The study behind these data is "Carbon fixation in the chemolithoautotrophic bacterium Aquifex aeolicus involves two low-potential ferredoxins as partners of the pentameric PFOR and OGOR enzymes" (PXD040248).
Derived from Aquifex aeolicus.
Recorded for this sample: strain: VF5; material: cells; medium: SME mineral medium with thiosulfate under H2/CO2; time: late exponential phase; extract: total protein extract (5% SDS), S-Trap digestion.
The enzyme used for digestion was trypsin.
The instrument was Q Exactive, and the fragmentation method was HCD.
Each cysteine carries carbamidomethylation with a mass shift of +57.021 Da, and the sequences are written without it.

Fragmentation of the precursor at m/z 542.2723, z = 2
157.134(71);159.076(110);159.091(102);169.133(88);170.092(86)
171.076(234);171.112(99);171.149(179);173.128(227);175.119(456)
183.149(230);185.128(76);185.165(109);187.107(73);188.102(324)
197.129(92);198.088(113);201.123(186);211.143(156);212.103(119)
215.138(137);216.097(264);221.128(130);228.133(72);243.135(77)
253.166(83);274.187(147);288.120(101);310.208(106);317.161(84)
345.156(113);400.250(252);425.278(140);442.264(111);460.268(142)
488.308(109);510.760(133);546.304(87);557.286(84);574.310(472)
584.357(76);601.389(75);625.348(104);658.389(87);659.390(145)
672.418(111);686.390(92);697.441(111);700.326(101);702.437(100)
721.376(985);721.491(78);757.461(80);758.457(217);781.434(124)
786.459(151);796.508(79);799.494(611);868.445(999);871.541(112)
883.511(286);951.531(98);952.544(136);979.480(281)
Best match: NTFFNWVR
Confidence: 0.99
Lower-ranked matches: none found
PTMs: none; Monoisotopic mass: 1082.5298 Da; Precursor error: +0.3 ppm; Specificity: one end was not made by the enzyme; Stretches of unproven order: N1-T2
Fragment assignments: 159.091 is W immonium; 175.119 is y1; 188.102 is a2; 198.088 is b2-H2O; 216.097 is b2; 274.187 is y2; 345.156 is b3-H2O; 460.268 is y3; 557.286 is y4-NH3; 574.310 is y4; 721.376 is y5; 868.445 is y6